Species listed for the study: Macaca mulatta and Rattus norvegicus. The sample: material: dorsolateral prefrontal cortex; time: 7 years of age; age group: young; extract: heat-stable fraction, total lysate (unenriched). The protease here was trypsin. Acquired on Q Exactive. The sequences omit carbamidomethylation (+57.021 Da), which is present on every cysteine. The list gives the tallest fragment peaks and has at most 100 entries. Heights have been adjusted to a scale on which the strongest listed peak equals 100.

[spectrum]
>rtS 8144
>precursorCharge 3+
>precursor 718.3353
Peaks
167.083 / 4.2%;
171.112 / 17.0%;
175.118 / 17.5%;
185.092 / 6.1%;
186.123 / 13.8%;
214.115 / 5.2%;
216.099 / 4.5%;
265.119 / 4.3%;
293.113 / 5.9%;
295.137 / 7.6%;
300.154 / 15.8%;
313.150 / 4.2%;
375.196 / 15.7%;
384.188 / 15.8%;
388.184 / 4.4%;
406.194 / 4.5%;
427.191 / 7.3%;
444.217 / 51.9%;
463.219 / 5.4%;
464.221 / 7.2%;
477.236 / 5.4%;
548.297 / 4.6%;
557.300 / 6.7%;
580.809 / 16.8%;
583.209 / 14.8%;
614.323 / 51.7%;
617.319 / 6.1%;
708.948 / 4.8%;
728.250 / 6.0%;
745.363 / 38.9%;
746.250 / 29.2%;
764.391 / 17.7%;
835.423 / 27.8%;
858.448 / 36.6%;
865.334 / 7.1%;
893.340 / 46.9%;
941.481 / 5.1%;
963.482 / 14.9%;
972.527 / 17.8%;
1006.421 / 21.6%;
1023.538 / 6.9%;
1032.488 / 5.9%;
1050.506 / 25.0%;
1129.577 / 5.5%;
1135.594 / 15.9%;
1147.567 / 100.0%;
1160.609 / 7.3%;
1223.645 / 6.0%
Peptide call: HSAGDDYFIPSQAFLEAER (confidence 0.99)
Modified residues: none
Formula: C96H137N25O32
Precursor error: -1.0 ppm
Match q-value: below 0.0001
Neutral mass: 2151.984 Da
Stretches of unproven order: H1-D6, Y7-F8, L15-E16, A17-E18
Ions assigned: y1 (175.118), int PS (185.092), int SQ (216.099), int PSQ-H2O (295.137), y5-H2O++ (300.154), int PSQ (313.150), y3 (375.196), int PSQA (384.188), b6 (583.209), y5 (617.319), b7-H2O (728.250), y6 (764.391), y7 (835.423), b8 (893.340), y8 (963.482), b9 (1006.421), y9 (1050.506), y10 (1147.567)
Likely co-fragmented peptide: AVEYLLMGIPGDR [z=2] - b2 (171.112), y4 (444.217), b4 (463.219), y5 (557.300), y6 (614.323), y7 (745.363), y8 (858.448)